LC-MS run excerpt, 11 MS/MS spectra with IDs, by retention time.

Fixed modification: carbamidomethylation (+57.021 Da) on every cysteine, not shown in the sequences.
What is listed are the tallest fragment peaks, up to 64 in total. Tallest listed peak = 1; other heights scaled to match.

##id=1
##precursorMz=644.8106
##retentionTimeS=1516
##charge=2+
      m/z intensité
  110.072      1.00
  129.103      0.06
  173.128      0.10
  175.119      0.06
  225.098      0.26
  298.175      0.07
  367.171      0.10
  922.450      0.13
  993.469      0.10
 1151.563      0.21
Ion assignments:
y1: 175.12
y7: 922.45
y8: 993.47
y10: 1151.56
b2: 225.10
b4: 367.17
Imm-H: 110.07
Peptide matches: {"HSAAPMYDQLR": "confident"}

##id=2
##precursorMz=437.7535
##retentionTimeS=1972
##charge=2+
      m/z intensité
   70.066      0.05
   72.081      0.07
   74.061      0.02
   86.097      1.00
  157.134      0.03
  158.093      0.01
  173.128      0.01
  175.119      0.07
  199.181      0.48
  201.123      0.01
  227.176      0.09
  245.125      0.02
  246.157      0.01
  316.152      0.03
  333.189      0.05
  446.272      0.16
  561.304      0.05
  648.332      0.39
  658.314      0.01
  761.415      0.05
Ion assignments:
y1: 175.12
y3: 333.19
y4: 446.27
y5: 561.30
y6: 648.33
y7: 761.42
b2: 227.18
y1-17: 158.09
y2-17: 245.13
y6-17^2+: 316.15
a2: 199.18
int(LS-28): 173.13
int(LS): 201.12
Imm-L/I: 86.10
Peptide matches: {"LLSDIASR": "confident"}

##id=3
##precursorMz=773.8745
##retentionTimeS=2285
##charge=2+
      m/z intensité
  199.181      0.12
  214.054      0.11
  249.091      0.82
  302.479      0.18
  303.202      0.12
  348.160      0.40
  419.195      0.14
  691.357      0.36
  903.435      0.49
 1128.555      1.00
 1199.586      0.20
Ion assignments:
y7: 691.36
y9: 903.44
y11: 1128.56
y12: 1199.59
b2: 249.09
b3: 348.16
b4: 419.20
Peptide matches: {"TM(ox)VAPQPDGLGMSAR": "fairly confident"}

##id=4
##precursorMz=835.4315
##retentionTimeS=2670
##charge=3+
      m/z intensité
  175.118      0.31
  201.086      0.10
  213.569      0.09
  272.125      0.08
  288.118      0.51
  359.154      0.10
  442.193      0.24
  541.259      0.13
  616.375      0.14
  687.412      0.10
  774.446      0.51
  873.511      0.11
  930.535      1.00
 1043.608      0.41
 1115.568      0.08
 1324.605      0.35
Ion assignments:
y1: 175.12
y6: 616.38
y7: 687.41
y8: 774.45
y9: 873.51
y10: 930.54
y11: 1043.61
b3: 288.12
b4: 359.15
b13: 1324.61
b5-18: 442.19
b6-18: 541.26
int(AE): 201.09
int(AEA): 272.13
Peptide matches: {"SAEATVATHEQAQHLGVSAGSALLR": "fairly confident"}

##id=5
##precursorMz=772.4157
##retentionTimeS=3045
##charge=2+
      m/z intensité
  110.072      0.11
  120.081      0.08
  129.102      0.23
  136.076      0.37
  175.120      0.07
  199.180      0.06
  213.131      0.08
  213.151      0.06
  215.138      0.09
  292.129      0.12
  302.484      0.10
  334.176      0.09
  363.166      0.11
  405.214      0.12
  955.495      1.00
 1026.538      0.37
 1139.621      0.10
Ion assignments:
y1: 175.12
y9: 955.50
y10: 1026.54
y11: 1139.62
b3: 334.18
b4: 405.21
int(GYA): 292.13
Imm-Y: 136.08
Peptide matches: {"IGYAIAPAAVAENQR": "fairly confident"}

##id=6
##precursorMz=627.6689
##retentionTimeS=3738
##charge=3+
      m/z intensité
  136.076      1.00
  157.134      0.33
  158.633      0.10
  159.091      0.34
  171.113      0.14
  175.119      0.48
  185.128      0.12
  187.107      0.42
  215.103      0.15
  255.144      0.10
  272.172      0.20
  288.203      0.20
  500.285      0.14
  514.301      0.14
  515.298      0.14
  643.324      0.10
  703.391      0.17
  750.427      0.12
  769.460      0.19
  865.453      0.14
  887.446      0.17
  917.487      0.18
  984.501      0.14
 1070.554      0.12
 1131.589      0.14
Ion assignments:
y1: 175.12
y2: 272.17
y4: 500.29
y6: 750.43
y7: 865.45
b7: 703.39
b9: 917.49
b11: 1131.59
y2-17: 255.14
Peptide matches: {"RFGGLTAVDVDHLEVPR": "fairly confident"}

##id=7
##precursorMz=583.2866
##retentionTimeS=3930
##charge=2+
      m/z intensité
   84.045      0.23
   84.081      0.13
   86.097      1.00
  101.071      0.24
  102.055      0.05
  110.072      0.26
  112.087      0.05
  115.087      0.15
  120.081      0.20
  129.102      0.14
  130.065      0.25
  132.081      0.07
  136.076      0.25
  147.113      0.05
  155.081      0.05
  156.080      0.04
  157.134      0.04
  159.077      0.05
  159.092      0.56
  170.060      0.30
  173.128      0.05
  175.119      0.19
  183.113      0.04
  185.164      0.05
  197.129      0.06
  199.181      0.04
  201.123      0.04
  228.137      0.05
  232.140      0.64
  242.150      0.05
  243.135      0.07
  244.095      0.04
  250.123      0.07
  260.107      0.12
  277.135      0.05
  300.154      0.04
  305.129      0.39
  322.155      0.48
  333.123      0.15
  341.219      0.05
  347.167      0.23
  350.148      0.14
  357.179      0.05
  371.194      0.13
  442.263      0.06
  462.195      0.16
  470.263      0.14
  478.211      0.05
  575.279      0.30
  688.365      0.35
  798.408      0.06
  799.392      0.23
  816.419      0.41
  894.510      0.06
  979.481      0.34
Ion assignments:
y1: 175.12
y2: 232.14
y3: 347.17
y4: 462.20
y5: 575.28
y6: 688.37
y7: 816.42
y8: 979.48
b2: 350.15
b3: 478.21
y7-18: 798.41
y7-17: 799.39
a2: 322.16
int(QL): 242.15
int(QLLD): 470.26
Imm-Q-17: 84.05
Imm-L/I: 86.10
Imm-Q: 101.07
Imm-R-17: 112.09
Imm-Y: 136.08
Imm-W: 159.09
Peptide matches: {"WYQLLDDGR": "confident"}

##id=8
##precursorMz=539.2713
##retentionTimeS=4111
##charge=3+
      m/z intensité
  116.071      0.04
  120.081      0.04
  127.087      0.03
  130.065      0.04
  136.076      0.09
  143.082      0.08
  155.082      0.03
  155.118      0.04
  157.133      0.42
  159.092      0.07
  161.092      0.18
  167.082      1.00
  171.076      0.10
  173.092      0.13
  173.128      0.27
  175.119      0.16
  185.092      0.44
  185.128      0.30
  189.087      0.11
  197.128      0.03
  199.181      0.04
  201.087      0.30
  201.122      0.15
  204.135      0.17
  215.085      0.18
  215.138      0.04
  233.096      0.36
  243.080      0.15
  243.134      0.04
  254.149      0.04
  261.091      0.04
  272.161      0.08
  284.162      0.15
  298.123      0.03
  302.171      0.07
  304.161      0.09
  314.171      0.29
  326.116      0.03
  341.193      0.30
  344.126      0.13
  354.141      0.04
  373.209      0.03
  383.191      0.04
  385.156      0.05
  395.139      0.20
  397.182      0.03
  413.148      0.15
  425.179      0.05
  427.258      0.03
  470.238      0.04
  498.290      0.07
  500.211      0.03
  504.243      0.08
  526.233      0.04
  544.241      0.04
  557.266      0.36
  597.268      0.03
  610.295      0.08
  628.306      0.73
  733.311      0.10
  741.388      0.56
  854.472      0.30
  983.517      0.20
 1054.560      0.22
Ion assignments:
y2: 204.14
y3: 341.19
y4: 470.24
y5: 557.27
y6: 628.31
y7: 741.39
y8: 854.47
y9: 983.52
y10: 1054.56
b2: 261.09
y6-18: 610.30
b2-18: 243.08
b3-18: 344.13
b5-18: 544.24
a2: 233.10
int(SLA-18): 254.15
int(SLA): 272.16
int(TSL-18): 284.16
int(TSL): 302.17
int(LAE): 314.17
int(SEH): 354.14
int(TSLA): 373.21
int(ASEH): 425.18
int(LAEL): 427.26
Peptide matches: {"EMTSLAELLASEHGK": "confident"}

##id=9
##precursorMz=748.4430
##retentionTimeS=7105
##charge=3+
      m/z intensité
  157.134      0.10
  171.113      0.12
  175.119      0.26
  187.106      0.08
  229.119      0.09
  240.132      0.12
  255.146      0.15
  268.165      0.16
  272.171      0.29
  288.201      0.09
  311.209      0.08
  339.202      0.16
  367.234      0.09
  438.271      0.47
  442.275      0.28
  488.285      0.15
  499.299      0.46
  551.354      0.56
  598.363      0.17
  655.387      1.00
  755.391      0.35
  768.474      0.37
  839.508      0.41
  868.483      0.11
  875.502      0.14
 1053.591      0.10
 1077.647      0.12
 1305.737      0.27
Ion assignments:
y1: 175.12
y2: 272.17
y4: 442.28
y5: 499.30
y6: 598.36
y7: 655.39
y8: 768.47
y9: 839.51
b3: 268.17
b4: 339.20
b5: 438.27
b6: 551.35
b14: 1305.74
y2-17: 255.15
b10-18: 875.50
a4: 311.21
int(VA): 171.11
int(LD): 229.12
int(PVAV): 367.23
Peptide matches: {"APVAVIPTGSIALDVALGVGGLPR": "confident"}

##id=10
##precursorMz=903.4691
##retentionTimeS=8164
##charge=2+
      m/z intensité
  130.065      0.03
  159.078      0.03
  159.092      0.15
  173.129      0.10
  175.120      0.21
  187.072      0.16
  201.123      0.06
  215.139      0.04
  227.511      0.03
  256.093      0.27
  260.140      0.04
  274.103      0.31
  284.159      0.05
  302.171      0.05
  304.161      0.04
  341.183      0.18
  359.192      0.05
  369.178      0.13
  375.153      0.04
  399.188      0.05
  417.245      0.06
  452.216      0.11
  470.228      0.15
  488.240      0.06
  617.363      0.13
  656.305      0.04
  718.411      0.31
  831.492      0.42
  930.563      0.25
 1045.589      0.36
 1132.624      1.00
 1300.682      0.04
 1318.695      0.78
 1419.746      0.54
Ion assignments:
y1: 175.12
y2: 304.16
y3: 417.25
y5: 617.36
y6: 718.41
y7: 831.49
y8: 930.56
y9: 1045.59
y10: 1132.62
y11: 1318.70
y12: 1419.75
b2: 187.07
b3: 274.10
b5: 488.24
y11-18: 1300.68
b3-18: 256.09
b4-18: 369.18
b5-18: 470.23
b6-18: 656.31
a2: 159.08
int(SL-28): 173.13
int(SL): 201.12
int(LT): 215.14
int(SLT-18): 284.16
int(SLT): 302.17
Imm-W: 159.09
Peptide matches: {"ADSLTWSDVLTSLLER": "confident"}

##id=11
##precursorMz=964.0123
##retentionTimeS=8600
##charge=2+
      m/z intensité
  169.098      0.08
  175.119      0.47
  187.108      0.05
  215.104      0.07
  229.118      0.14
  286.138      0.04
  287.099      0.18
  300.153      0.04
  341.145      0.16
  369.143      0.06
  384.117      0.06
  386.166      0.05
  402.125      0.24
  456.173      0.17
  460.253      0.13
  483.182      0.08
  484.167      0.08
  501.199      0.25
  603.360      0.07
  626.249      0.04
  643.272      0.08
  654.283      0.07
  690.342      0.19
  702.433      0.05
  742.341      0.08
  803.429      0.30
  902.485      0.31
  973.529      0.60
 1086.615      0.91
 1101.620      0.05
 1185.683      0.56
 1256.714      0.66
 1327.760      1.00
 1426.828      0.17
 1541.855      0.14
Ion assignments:
y1: 175.12
y4: 460.25
y6: 690.34
y7: 803.43
y8: 902.49
y9: 973.53
y10: 1086.62
y11: 1185.68
y12: 1256.71
y13: 1327.76
y14: 1426.83
y15: 1541.86
b2: 215.10
b4: 386.17
b5: 501.20
b8: 742.34
b4-17: 369.14
b5-18: 483.18
b5-17: 484.17
b7-17: 654.28
a2: 187.11
int(DVA): 286.14
int(DGN): 287.10
int(DGND): 402.13
Peptide matches: {"VDGNDVAAVLAVLTEAVDR": "confident"}

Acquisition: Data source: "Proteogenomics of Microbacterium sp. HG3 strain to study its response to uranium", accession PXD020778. This sample is of Microbacterium sp. origin. The study examines the proteome of Microbacterium sp. HG3 exposed to 10 µM uranyl nitrate compared with unexposed control cultures. Samples were taken 30 min, 4 h and 24 h after exposure, and spectra were searched against a protein database derived from the strain's complete genome. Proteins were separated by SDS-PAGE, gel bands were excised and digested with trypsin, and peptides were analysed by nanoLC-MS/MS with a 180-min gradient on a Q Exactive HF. Sample conditions: strain: HG3. The peptides come from proteins digested with trypsin. Mass spectrometer: Q Exactive HF.